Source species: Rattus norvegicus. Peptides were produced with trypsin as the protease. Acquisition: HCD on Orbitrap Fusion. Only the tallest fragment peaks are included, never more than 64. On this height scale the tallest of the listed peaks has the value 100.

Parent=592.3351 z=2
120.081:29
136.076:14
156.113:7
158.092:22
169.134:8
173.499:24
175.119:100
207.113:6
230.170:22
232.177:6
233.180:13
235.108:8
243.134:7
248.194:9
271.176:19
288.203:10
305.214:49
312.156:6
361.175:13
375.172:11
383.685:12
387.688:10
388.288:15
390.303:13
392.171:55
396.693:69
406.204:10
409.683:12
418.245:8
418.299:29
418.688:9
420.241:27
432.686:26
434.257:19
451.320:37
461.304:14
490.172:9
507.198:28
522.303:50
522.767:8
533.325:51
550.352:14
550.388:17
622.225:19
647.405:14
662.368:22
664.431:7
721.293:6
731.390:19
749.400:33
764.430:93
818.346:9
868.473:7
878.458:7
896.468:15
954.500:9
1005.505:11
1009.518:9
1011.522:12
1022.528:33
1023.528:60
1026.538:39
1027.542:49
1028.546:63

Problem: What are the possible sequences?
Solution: [TMTpro]-DLESFLR (0.98)

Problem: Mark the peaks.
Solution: immonium F at 120.081, y1-NH3 at 158.092, y1 at 175.119, y2-NH3 at 271.176, y2 at 288.203, tag ion at 305.214, y3-NH3 at 418.245, b1 at 420.241, y4 at 522.303, b2 at 533.325, b3 at 662.368, b4-H2O at 731.390, b4 at 749.400, y6 at 764.430, a5 at 868.473, b5-H2O at 878.458, b5 at 896.468